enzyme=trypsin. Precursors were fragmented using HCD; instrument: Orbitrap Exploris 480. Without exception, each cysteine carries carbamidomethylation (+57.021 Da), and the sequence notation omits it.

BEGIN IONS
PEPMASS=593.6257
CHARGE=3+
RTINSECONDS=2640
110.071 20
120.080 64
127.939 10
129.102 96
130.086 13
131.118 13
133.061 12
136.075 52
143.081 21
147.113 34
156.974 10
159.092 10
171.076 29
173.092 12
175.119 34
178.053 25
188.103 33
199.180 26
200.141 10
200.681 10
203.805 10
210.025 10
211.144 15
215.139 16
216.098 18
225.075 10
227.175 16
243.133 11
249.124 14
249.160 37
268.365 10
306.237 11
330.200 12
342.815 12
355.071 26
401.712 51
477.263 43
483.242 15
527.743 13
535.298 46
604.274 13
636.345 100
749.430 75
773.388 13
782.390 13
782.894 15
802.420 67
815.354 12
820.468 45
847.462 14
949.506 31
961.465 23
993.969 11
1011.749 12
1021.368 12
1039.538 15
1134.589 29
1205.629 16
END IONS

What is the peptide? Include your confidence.
NTDDKAGQEALTNVFR
Match confidence: secure, 99%
Not ruled out: none found

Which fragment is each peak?
636.345 (y5) | 749.430 (y6) | 120.080 (F immonium) | 535.298 (y4) | 820.468 (y7) | 175.119 (y1) | 188.103 (a2) | 949.506 (y8) | 1134.589 (y10) | 216.098 (b2) | 1205.629 (y11) | 782.894 (y14^2+ 13C) | 773.388 (y14-H2O^2+) | 782.390 (y14^2+)

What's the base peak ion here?
At m/z 636.345 the ion is y5, which denotes the last 5 residues (TNVFR), charge 1+.